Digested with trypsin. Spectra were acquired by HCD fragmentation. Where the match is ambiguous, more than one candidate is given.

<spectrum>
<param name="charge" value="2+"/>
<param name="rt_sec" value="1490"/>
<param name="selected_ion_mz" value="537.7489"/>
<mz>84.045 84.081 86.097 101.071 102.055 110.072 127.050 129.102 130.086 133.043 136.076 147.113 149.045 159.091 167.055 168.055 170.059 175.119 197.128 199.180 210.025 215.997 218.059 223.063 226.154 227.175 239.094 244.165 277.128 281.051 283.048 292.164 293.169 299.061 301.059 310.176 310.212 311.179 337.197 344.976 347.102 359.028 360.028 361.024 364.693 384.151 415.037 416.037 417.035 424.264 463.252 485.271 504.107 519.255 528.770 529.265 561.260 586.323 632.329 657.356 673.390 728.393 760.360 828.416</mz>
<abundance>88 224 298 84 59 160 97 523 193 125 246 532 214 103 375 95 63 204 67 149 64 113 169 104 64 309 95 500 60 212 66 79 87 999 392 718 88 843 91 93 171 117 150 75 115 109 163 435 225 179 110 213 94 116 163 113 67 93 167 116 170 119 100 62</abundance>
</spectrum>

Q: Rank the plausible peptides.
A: {"C[+57.0215]GEAALNDPK": "very strong, 99%"}

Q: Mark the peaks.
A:
* 147.11 = y(1)+
* 244.17 = y(2)+
* 586.32 = y(5)+
* 657.36 = y(6)+
* 728.39 = y(7)+
* 218.06 = b(2)+
* 347.10 = b(3)+
* 129.10 = y(1)-H2O+
* 130.09 = y(1)-NH3+
* 226.15 = y(2)-H2O+
* 133.04 = a(1)+
* 84.05 = imm. E-H2O
* 84.08 = imm. K-NH3
* 86.10 = imm. L/I
* 102.06 = imm. E